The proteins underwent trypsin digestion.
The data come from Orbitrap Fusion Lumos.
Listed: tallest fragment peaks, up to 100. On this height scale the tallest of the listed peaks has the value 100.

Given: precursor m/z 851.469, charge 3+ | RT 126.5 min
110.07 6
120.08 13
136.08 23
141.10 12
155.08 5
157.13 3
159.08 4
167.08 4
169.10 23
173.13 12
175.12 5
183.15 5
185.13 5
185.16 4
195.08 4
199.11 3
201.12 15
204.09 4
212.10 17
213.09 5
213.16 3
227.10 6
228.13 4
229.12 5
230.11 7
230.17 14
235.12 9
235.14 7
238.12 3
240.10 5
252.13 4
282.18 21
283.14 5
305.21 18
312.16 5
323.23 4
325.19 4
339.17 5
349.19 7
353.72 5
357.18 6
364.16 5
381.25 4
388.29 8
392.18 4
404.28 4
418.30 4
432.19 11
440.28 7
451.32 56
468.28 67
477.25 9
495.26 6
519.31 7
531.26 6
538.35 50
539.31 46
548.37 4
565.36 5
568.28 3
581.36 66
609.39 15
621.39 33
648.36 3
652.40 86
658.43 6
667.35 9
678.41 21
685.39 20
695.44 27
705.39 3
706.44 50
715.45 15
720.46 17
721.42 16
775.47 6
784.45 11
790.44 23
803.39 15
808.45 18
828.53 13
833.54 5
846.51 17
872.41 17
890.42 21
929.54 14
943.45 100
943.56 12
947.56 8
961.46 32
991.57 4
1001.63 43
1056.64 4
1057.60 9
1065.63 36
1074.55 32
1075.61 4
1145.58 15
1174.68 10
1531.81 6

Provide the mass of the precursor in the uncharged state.
2551.385 Da, where the mass equals 3 times (m/z − 1.00728).

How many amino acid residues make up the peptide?
It has 19 residues.

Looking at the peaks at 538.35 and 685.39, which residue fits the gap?
For a gap of 147.04, the match is methionine (M) with oxidation, with residue mass 147.04.

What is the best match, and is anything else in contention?
[TMTpro]-YAIC[Trioxidation]SALAASALPALVM[Oxidation]SK[TMTpro] [0.90]

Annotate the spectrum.
- immonium Y, 136.08
- int. PA-CO, 141.10
- int. AI-CO, 157.13
- int. SA, 159.08
- int. PA, 169.10
- int. AI, 185.13
- int. LV-CO, 185.16
- int. AAS-H2O, 212.10
- int. LV, 213.16
- int. AAS, 230.11
- int. ALP, 282.18
- tag ion, 305.21
- int. PALV, 381.25
- a1, 440.28
- y1, 451.32
- b1, 468.28
- y2, 538.35
- b2, 539.31
- y3-CH4SO, 621.39
- b3, 652.40
- y3, 685.39
- y4-CH4SO, 720.46
- y4, 784.45
- b4, 803.39
- y5-CH4SO, 833.54
- b5-H2O, 872.41
- b5, 890.42
- b6-H2O, 943.45
- b6, 961.46
- y7-CH4SO, 1001.63
- y7, 1065.63
- b7, 1074.55
- b8, 1145.58

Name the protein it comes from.
Large ribosomal subunit protein uL4 (Rpl4, Q9D8E6), residues 122 to 140.

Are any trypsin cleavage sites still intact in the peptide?
None were missed.

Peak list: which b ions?
b1, b2, b3, b4, b5, b6, b7 and b8.